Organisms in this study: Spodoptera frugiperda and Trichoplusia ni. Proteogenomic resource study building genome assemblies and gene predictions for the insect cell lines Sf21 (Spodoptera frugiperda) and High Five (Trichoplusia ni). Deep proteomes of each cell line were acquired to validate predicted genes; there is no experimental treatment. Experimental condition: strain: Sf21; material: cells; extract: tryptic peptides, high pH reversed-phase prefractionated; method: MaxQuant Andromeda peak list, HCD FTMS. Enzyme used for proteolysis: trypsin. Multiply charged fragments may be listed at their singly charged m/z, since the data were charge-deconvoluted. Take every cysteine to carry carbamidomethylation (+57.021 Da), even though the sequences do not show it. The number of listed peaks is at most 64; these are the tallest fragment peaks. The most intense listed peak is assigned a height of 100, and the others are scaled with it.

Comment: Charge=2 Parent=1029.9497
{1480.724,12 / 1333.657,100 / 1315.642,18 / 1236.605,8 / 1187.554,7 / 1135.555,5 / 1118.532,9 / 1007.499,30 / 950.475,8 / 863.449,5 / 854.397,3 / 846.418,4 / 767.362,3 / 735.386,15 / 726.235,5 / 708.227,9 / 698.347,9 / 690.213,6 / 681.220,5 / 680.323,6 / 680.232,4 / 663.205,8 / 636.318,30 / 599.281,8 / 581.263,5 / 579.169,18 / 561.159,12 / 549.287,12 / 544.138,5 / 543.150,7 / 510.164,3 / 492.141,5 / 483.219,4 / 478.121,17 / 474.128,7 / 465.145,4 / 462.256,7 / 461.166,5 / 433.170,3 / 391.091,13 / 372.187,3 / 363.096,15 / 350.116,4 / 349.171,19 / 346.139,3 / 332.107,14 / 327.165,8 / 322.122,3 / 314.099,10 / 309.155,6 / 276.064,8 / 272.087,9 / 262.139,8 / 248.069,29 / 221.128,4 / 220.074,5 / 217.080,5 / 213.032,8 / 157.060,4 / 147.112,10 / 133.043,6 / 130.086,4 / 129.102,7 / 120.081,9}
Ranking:
* SCDDTFPTQGSQVSSLSDK (confidence 99%)
Formula: C83H131N23O36S
Monoisotopic mass: 2057.8848 Da
Error: +0.0 ppm
Intensity explained: 80%
Cleavages seen: 17 of 18
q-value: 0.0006
Annotation:
- 120.081: imm(F)
- 129.102: y1-18
- 130.086: y1-17
- 133.043: imm(C(cam))
- 147.112: y1
- 217.080: int DT
- 220.074: a2
- 248.069: b2
- 262.139: y2
- 276.064: int CD
- 309.155: int PTQ-18
- 314.099: int DDT-18
- 327.165: int PTQ
- 332.107: int DDT
- 349.171: y3
- 363.096: b3
- 372.187: int GSQV
- 391.091: int CDD
- 462.256: y4
- 478.121: b4
- 492.141: int CDDT
- 549.287: y5
- 561.159: b5-18
- 579.169: b5
- 599.281: int PTQGSQ
- 636.318: y6
- 708.227: b6-18
- 726.235: b6
- 735.386: y7
- 846.418: y8-17
- 863.449: y8
- 950.475: y9
- 1007.499: y10
- 1118.532: y11-17
- 1135.555: y11
- 1236.605: y12
- 1315.642: y13-18
- 1333.657: y13
- 1480.724: y14